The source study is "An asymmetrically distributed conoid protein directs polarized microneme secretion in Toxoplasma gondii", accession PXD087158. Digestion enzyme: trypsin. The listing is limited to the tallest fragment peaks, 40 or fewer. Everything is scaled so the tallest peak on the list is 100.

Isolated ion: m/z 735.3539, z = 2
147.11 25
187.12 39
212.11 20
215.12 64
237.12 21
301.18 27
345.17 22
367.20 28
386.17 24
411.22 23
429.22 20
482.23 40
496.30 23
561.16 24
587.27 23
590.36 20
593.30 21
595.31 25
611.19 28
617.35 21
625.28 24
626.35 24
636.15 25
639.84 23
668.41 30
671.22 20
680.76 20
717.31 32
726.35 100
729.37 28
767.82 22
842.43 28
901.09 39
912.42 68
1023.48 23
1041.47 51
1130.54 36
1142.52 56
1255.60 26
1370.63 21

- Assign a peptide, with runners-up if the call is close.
  VDLTEWMIDYGK
Match probability: 0.99

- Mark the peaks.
  367.20	y3
411.22	b4-H2O
482.23	y4
595.31	y5
726.35	y6
912.42	y7
1041.47	y8
1142.52	y9
1255.60	y10
1370.63	y11

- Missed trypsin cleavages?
  The peptide contains none.

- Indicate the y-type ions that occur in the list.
  y3, y4, y5, y6, y7, y8, y9, y10 and y11.